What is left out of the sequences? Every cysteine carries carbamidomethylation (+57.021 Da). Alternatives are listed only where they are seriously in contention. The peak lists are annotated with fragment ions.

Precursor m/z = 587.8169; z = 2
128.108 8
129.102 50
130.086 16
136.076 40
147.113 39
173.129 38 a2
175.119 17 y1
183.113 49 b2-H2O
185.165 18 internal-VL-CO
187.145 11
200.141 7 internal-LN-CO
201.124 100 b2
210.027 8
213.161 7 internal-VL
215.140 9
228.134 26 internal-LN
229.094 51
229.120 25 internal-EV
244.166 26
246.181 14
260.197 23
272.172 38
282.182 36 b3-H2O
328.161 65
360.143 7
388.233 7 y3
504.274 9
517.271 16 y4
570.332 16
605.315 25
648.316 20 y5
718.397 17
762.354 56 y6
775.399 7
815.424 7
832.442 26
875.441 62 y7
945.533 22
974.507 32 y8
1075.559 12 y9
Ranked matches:
* VTVLNMEVNR 0.99
Elemental formula: C49H87N15O16S; Calculated mass: 1173.6176 Da; Intensity explained: 50%; Backbone bonds with an ion: 8 of 9; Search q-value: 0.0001; Precursor neutral mass: 1173.619 Da

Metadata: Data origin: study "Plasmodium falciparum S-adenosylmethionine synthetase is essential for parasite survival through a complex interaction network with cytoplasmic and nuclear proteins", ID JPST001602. Sample conditions: organism: Plasmodium falciparum; strain: NF54; extract: streptavidin pull-down of biotinylated proteins; method: nanoLC-MS/MS Orbitrap Exploris 480 DDA positive mode. The proteins had been digested by trypsin. Precursors were fragmented using HCD.